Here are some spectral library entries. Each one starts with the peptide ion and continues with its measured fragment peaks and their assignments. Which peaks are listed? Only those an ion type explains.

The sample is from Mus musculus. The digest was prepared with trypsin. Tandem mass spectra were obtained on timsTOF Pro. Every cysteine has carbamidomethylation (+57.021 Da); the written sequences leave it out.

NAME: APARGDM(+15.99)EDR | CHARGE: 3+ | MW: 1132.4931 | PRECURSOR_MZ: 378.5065
n	m/z	intensità	assegnazione
1	998.468	100	y9-CH4SO
2	901.416	61	y8-CH4SO
3	1062.464	46	y9
4	965.412	43	y8
5	674.272	11	y6-CH4SO
6	497.247	11	int. PARGD
7	290.144	9	y2
8	830.374	7	y7-CH4SO
9	947.396	6	y8-H2O
10	400.191	5	int. ARGD
11	738.273	5	y6
12	568.290	3	b6
13	401.177	3	y3-H2O
14	644.287	2	int. PARGDM(+15.99)
15	877.343	1	y7-NH3
16	273.122	1	y2-NH3
Assignment confidence: 90%

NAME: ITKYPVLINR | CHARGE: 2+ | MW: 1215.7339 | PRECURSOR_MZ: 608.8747
n	m/z	intensità	assegnazione
1	711.451	100	y6
2	874.513	38	y7
3	1002.614	18	y8
4	506.295	14	b4
5	1103.653	8	y9
6	488.286	7	b4-H2O
7	614.401	5	y5
8	515.330	5	y4
9	694.425	4	y6-NH3
10	478.299	2	a4
11	343.233	2	b3
12	292.167	1	int. KY
13	603.344	1	b5
Assignment confidence: 99%